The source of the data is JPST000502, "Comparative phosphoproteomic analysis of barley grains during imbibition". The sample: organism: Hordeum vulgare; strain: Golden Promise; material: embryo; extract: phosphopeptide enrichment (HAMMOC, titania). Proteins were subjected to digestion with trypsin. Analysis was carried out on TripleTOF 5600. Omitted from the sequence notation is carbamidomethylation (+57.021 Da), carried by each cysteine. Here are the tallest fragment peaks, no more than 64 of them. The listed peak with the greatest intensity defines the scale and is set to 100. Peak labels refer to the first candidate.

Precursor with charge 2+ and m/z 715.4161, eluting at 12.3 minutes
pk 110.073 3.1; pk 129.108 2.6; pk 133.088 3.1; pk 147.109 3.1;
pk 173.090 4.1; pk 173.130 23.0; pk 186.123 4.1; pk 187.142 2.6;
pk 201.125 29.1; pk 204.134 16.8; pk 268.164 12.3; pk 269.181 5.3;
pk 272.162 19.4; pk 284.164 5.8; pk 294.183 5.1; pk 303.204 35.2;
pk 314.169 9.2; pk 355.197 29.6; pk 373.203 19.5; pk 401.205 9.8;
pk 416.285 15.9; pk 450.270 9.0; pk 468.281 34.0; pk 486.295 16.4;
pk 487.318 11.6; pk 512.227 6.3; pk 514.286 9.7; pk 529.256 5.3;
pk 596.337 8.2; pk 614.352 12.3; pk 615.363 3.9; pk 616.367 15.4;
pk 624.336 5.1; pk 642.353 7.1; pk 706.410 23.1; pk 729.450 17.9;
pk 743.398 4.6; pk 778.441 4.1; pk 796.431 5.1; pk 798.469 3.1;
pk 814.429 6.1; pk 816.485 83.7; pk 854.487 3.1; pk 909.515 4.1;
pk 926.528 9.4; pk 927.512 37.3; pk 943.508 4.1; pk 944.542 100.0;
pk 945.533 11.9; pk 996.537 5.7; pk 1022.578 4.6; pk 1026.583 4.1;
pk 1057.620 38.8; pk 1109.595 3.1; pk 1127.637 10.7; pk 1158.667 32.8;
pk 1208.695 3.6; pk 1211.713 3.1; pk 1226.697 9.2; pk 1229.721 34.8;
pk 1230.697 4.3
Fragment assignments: 204.134 is y2, 303.204 is y3, 416.285 is y4, 487.318 is y5, 616.367 is y6, 729.450 is y7, 816.485 is y8, 944.542 is y9, 1057.620 is y10, 1158.667 is y11, 1229.721 is y12, 615.363 is y12(2+), 201.125 is b2, 272.162 is b3, 373.203 is b4, 486.295 is b5, 614.352 is b6, 943.508 is b9, 1127.637 is b11, 1226.697 is b12, 186.123 is y2-H2O, 798.469 is y8-H2O, 926.528 is y9-H2O, 927.512 is y9-NH3, 1211.713 is y12-H2O, 355.197 is b4-H2O, 468.281 is b5-H2O, 596.337 is b6-H2O, 996.537 is b10-H2O, 1208.695 is b12-H2O, 173.130 is a2, 706.410 is precursor-H2O(2+), 173.090 is internal AT, 314.169 is internal LEA, 401.205 is internal SLEA
Likeliest peptide: SLATLQSLEAIVGK, 0.99
Mass error: -0.8 ppm; Explained intensity: 84%; Bonds covered: 11 of 13; Observed mass: 1428.818 Da; Specificity: one end was not made by the enzyme; Order not shown by the fragments: S1-L2, G13-K14